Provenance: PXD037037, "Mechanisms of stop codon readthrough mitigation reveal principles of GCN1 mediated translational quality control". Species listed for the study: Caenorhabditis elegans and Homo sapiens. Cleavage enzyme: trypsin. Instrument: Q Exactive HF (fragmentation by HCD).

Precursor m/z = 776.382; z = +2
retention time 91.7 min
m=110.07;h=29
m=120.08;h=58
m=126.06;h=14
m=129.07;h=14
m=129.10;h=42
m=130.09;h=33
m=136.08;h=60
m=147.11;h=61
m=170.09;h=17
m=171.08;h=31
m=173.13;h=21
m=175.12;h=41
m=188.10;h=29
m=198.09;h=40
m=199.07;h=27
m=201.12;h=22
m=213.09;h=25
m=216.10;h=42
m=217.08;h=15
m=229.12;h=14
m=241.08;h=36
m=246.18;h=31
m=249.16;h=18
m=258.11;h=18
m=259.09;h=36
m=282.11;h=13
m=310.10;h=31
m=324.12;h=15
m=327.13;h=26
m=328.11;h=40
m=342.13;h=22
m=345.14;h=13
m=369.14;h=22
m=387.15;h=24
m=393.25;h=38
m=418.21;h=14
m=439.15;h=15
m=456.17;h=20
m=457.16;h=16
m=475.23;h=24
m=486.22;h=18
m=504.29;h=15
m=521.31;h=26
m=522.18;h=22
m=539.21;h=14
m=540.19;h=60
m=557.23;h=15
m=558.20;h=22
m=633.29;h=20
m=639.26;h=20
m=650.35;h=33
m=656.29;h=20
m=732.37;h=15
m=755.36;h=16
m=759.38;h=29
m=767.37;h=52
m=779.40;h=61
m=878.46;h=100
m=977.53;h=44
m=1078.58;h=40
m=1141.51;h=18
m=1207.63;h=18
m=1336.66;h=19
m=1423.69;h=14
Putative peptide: QSEETVVEEQFVK (confidence 99%)
Share of listed intensity explained: 66%; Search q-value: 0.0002; Order not fixed by the main ion series: none
Identified fragments:
120.08,imm F
129.10,y1-H2O
130.09,y1-NH3
147.11,y1
173.13,internal-TV-CO
188.10,a2
198.09,b2-H2O
199.07,b2-NH3
201.12,internal-TV
216.10,b2
217.08,internal-SE
229.12,internal-VE
241.08,internal-EE-H2O
246.18,y2
258.11,internal-EQ
259.09,internal-EE
327.13,b3-H2O
328.11,b3-NH3
345.14,b3
387.15,internal-EEQ
393.25,y3
456.17,b4-H2O
457.16,b4-NH3
486.22,internal-VEEQ
521.31,y4
557.23,b5-H2O
650.35,y5
656.29,b6-H2O
755.36,b7-H2O
767.37,parent-H2O²⁺
779.40,y6
878.46,y7
977.53,y8
1078.58,y9
1141.51,b10-H2O
1207.63,y10
1336.66,y11
1423.69,y12